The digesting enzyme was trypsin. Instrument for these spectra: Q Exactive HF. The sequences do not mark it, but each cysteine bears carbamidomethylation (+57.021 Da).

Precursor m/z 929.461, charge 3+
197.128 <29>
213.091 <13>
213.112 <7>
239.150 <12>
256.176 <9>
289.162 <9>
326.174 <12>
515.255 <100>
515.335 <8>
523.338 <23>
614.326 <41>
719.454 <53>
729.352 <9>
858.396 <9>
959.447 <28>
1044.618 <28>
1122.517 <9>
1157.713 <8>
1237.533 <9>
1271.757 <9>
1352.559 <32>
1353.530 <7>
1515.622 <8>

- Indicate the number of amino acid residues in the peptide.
  24 residues long.

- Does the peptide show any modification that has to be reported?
  No modifications to list.

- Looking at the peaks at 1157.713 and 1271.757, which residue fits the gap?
  The gap comes to 114.044. The residue that fits is asparagine (N), residue mass 114.043.

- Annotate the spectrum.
  289.162	y2+
515.255	y4+
614.326	y5+
729.352	y6+
858.396	y7+
959.447	y8+
1122.517	y9+
1237.533	y10+
1352.559	y11+
1515.622	y12+
256.176	b2+
523.338	b5+
719.454	b7+
1044.618	b10+
1157.713	b11+
1271.757	b12+
239.150	b2-NH3+
197.128	int PV
326.174	int PVE

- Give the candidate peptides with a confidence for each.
  VRPGIPVPVELNYDDYTEDVPENR [very strong, 99%]

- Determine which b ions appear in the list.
  b2, b5, b7, b10, b11 and b12.

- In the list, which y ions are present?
  y2, y4, y5, y6, y7, y8, y9, y10, y11 and y12.

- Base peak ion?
  The peak at m/z 515.255 is assigned to y4+, which represents the last 4 residues (PENR), charge 1+.